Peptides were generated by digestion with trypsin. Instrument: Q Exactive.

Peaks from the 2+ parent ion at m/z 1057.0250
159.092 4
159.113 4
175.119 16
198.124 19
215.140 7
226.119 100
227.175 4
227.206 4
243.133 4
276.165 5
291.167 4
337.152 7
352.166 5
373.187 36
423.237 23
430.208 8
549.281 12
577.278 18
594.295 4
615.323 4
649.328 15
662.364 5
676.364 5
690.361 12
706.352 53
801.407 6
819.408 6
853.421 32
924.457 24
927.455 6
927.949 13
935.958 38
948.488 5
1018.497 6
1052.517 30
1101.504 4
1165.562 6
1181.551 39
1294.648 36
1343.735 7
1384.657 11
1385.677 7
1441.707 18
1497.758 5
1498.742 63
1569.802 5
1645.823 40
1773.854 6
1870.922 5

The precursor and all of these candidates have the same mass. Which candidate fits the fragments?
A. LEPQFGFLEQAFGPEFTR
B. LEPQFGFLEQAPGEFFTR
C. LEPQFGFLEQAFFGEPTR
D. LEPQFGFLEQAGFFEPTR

Pick A, LEPQFGFLEQAFGPEFTR.

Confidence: 0.99
Fragment matches:
| m/z | ion |
|---|---|
| 175.119 | y1 |
| 276.165 | y2 |
| 423.237 | y3 |
| 649.328 | y5 |
| 706.352 | y6 |
| 853.421 | y7 |
| 924.457 | y8 |
| 1052.517 | y9 |
| 1181.551 | y10 |
| 1294.648 | y11 |
| 1441.707 | y12 |
| 1498.742 | y13 |
| 1645.823 | y14 |
| 1773.854 | y15 |
| 1870.922 | y16 |
| 935.958 | y16^2 |
| 243.133 | b2 |
| 615.323 | b5 |
| 819.408 | b7 |
| 927.455 | y16-NH3^2 |
| 801.407 | b7-H2O |
| 215.140 | a2 |
| 198.124 | PQ-CO internal |
| 226.119 | PQ internal |
| 352.166 | FGF internal |
| 373.187 | PQF internal |
| 430.208 | PQFG internal |
| 577.278 | PQFGF internal |
| 690.361 | PQFGFL internal |
| 927.949 | y16-NH3^2+i |